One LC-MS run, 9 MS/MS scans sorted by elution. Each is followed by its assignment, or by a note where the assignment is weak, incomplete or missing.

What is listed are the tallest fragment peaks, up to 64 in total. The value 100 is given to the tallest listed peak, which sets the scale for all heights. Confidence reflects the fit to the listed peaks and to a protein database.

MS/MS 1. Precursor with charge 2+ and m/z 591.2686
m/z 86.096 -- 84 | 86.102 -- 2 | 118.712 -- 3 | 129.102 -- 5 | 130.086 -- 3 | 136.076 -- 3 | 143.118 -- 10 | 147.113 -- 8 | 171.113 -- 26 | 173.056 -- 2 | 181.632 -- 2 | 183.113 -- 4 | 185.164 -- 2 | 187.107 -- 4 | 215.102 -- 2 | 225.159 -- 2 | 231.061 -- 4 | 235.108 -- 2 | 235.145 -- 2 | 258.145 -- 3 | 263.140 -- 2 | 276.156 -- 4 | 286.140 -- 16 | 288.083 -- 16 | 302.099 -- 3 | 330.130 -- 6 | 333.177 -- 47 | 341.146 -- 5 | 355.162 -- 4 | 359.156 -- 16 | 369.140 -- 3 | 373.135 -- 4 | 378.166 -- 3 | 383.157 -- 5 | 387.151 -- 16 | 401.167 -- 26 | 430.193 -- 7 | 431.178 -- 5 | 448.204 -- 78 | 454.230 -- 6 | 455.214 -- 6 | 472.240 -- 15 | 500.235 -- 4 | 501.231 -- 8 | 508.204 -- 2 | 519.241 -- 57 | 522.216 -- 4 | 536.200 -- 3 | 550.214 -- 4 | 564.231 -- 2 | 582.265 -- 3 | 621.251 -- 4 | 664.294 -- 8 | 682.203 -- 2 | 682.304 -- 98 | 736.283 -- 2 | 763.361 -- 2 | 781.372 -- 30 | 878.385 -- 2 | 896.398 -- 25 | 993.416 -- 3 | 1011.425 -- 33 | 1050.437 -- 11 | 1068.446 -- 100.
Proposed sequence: none found

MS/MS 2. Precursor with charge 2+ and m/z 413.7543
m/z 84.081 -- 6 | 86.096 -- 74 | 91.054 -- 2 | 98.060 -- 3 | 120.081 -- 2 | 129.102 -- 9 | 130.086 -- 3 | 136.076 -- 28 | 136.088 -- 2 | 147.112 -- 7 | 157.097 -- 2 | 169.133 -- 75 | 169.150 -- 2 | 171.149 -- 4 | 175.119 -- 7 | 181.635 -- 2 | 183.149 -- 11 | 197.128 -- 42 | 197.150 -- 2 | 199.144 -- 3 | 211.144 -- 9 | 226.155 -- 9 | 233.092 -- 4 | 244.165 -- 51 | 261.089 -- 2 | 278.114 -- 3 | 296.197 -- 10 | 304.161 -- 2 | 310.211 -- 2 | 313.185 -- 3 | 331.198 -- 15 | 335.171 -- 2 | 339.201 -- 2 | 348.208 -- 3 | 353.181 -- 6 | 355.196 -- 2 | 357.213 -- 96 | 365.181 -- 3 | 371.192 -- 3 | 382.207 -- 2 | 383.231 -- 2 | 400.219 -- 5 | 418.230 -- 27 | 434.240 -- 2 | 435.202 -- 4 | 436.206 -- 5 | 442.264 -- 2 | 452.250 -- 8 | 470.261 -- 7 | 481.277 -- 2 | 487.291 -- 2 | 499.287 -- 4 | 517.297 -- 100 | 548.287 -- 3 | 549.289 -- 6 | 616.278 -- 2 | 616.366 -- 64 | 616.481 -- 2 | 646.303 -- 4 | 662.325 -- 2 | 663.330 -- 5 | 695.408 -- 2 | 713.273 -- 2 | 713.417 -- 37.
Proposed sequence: unknown

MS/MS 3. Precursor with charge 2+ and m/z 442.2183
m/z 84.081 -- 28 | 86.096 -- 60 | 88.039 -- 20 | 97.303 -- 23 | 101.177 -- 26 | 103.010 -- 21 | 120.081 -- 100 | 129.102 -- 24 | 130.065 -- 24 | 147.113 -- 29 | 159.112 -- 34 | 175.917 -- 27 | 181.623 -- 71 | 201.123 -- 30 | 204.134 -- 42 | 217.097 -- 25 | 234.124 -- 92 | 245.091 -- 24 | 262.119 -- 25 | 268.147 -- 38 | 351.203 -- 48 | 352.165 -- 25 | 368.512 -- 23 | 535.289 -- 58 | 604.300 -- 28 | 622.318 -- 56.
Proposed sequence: NFSPSFGK
Chance of being right: 85%
Also possible: another sequence or form, 15%
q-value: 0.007
Explained peaks: 147.113: y1, 204.134: y2, 351.203: y3, 535.289: y5, 268.147: y5++, 622.318: y6, 262.119: b2, 129.102: y1-H2O, 245.091: b2-NH3, 234.124: a2, 84.081: imm(K-NH3), 120.081: imm(F)

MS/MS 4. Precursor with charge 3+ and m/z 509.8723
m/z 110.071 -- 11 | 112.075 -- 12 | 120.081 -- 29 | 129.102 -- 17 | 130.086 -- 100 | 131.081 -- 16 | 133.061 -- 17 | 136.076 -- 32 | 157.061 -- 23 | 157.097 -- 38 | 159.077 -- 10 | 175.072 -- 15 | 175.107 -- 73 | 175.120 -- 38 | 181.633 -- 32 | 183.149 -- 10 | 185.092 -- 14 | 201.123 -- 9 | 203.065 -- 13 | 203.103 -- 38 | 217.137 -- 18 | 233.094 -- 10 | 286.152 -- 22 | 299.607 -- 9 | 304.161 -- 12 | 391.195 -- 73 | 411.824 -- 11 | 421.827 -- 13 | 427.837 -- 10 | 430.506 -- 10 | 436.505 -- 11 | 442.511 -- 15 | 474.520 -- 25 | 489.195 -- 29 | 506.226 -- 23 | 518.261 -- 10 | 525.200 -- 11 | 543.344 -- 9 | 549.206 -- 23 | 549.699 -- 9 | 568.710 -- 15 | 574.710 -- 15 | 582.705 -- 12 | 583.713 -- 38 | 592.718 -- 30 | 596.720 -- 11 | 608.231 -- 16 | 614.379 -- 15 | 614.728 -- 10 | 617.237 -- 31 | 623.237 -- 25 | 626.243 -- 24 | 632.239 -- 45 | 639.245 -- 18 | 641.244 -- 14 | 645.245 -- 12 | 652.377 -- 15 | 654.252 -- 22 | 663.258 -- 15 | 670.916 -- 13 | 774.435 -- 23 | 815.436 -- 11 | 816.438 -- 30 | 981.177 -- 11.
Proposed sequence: no reliable match

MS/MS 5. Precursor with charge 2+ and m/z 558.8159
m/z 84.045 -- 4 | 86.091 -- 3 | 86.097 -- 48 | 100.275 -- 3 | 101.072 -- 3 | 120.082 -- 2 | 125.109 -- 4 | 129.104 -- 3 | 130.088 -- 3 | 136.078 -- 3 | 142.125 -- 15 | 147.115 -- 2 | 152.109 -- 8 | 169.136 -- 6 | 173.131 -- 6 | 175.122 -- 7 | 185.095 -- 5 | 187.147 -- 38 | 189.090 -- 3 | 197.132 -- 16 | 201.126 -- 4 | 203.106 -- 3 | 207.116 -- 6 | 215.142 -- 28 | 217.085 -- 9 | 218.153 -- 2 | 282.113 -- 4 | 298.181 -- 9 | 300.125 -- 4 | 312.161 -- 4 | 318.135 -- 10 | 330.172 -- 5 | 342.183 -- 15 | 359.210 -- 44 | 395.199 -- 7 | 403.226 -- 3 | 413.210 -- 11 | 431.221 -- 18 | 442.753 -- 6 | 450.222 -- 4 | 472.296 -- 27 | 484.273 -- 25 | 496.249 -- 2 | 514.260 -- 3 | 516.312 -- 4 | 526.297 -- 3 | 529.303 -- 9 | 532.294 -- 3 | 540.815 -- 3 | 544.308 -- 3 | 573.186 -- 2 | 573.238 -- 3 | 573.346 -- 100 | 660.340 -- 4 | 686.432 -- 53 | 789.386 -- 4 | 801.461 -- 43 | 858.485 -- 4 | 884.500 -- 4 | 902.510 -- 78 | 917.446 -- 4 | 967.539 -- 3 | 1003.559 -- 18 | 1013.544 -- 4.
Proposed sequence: unassigned

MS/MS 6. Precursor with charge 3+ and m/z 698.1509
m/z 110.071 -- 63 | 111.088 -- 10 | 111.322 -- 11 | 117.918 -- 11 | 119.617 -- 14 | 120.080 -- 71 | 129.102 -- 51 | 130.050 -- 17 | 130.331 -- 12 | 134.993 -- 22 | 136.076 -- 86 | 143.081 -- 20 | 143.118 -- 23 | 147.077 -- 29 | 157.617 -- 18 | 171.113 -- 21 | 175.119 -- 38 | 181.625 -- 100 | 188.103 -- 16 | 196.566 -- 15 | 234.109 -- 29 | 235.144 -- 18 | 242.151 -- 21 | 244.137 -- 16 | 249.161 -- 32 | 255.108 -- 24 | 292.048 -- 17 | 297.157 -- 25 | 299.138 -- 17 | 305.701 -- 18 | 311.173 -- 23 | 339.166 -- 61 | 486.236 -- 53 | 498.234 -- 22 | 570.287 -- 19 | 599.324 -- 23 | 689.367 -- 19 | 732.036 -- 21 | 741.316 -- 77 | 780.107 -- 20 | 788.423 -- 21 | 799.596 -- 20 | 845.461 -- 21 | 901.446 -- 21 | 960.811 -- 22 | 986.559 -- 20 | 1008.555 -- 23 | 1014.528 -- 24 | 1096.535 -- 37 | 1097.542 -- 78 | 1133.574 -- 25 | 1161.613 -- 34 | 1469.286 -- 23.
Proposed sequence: unknown

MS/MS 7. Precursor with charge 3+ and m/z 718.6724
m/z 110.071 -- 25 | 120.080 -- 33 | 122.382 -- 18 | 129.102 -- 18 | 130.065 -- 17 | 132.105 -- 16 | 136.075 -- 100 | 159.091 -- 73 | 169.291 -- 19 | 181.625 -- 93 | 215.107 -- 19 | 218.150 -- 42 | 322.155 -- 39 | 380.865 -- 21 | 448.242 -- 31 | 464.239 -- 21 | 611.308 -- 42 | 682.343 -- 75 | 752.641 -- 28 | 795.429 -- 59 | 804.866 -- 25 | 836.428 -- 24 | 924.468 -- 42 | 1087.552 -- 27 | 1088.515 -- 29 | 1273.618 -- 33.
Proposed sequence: FGNTSSSSIWYELAYTEAK
Chance of being right: 90%
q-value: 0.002
Explained peaks: 218.150: y2, 448.242: y4, 611.308: y5, 682.343: y6, 795.429: y7, 924.468: y8, 1087.552: y9, 1273.618: y10, 129.102: y1-H2O, 120.080: imm(F), 136.075: imm(Y), 159.091: imm(W)

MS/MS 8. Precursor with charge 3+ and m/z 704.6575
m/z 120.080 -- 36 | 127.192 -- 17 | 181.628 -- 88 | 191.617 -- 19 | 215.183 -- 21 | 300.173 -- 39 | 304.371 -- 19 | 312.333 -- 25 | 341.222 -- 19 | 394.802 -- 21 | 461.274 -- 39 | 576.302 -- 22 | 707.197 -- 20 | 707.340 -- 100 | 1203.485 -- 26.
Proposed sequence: IWEVSAEDFDNVMDTNVK
Chance of being right: 60%
Also possible: another sequence or form, 40%
Explained peaks: 461.274: y4, 576.302: y5, 707.340: y6, 300.173: b2, 120.080: imm(F)

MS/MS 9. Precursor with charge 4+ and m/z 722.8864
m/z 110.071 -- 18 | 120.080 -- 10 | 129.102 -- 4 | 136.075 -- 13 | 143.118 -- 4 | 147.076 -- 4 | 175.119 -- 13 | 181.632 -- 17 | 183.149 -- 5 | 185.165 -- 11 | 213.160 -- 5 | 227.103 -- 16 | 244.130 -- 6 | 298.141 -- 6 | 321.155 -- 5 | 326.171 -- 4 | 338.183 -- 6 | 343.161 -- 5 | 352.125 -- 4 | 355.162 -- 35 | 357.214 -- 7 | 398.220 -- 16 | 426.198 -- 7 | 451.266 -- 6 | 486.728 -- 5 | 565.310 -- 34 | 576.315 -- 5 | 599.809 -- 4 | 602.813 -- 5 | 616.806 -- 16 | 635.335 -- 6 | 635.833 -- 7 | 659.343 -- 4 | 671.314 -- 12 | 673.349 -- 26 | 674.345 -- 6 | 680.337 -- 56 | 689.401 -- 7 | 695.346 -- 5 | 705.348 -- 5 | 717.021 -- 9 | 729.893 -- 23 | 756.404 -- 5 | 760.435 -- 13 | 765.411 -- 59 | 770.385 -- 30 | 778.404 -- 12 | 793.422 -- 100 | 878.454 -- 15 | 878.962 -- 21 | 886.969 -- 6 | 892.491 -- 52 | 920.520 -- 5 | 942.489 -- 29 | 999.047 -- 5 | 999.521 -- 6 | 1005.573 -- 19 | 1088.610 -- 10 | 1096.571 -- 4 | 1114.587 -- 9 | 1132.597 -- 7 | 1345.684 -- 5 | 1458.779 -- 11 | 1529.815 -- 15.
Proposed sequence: no confident match

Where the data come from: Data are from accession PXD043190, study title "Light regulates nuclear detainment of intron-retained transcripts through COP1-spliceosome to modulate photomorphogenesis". The sample comes from Arabidopsis thaliana. The study asks how light and the E3 ligase COP1 control intron retention and nuclear detainment of intron-retained transcripts through the spliceosome during Arabidopsis seedling photomorphogenesis. For this proteomics part, tagged dominant cop1-6 suppressor proteins (DCS1–DCS6) were immunoprecipitated from overexpression lines, and co-purified proteins were identified to define the DCS interactomes and their links to the spliceosome. The peptides come from proteins digested with trypsin. MS instrument: Orbitrap Fusion | fragmentation: HCD.